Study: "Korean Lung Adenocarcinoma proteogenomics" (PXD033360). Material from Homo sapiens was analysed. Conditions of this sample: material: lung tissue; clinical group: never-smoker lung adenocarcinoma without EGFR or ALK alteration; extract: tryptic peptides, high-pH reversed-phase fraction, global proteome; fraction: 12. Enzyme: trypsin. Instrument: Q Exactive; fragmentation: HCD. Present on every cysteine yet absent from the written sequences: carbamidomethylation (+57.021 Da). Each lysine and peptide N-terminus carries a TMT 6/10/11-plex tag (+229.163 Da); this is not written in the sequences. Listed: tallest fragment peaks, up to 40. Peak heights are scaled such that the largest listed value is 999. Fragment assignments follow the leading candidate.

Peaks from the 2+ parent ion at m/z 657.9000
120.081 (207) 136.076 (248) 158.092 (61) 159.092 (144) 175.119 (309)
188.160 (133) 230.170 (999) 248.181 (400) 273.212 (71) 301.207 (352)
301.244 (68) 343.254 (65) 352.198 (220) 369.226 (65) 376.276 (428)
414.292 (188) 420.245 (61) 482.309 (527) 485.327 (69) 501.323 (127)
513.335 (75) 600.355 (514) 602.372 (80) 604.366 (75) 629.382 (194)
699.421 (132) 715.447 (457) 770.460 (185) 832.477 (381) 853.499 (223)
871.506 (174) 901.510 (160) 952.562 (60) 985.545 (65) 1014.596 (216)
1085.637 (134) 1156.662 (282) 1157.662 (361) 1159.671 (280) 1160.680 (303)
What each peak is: 158.092 y1-NH3; 175.119 y1; 230.170 cleaved tag; 273.212 a1; 301.207 b1; 414.292 b2; 485.327 b3; 600.355 b4; 699.421 b5; 715.447 y7; 770.460 b6; 853.499 b7-H2O; 871.506 b7; 901.510 y9; 952.562 b8-H2O; 1014.596 y10
Peptide call: ALADVATVLGR (99%)
Calculated monoisotopic mass: 1313.7870 Da
Precursor error: -1.2 ppm
Intensity explained: 46%
Backbone bonds with an ion: 8 of 10
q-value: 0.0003
From protein: Nicastrin (NCSTN, Q92542)
Precursor neutral mass: 1313.785 Da
Order not fixed by the main ion series: V8-G10